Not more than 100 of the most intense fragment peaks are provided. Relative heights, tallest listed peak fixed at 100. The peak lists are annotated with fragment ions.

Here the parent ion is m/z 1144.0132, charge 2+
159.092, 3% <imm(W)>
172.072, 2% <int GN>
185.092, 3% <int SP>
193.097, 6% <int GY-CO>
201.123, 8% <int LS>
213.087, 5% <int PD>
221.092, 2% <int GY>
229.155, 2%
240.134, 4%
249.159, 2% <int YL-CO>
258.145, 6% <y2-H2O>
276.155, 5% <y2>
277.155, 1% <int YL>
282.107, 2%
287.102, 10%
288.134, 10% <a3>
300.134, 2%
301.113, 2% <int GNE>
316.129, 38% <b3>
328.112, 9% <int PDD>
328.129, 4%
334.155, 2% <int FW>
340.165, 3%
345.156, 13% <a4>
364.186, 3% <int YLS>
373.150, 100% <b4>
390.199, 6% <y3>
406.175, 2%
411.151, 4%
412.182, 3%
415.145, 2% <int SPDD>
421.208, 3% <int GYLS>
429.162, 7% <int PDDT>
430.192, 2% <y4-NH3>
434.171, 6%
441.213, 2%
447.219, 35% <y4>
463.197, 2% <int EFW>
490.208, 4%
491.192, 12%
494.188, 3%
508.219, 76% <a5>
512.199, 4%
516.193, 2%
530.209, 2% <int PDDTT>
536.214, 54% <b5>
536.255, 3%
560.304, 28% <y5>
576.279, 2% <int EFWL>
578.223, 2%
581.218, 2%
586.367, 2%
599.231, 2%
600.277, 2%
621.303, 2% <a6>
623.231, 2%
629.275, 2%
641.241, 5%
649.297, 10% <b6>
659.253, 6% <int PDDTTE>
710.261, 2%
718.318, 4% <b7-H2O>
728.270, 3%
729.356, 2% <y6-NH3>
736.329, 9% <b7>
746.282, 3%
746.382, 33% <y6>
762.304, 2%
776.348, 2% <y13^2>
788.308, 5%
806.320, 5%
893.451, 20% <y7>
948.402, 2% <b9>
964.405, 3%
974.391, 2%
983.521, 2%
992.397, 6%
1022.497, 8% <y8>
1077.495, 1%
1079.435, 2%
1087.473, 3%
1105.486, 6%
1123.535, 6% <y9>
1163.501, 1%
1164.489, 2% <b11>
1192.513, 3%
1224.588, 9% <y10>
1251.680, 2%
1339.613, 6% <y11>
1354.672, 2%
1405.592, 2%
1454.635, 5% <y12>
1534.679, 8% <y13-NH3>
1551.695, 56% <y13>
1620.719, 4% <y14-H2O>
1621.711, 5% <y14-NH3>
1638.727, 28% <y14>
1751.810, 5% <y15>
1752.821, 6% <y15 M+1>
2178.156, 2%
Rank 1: [-17.0265]-QGFGYLSPDDTTEFWLGNEK - 0.99
Formula: C105H143N23O35
Monoisotopic mass: 2286.0117 Da
Mass error: +0.1 ppm
Cleavages seen: 16 of 19
Measured neutral mass: 2286.012 Da
Order taken from the database: Q1-F3, E19-K20

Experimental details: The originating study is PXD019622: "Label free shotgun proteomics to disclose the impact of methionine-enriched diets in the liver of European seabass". The specimen is from Dicentrarchus labrax. Sample conditions: material: liver; time: 85 days of feeding. Digested with trypsin. The spectra were recorded on Q Exactive.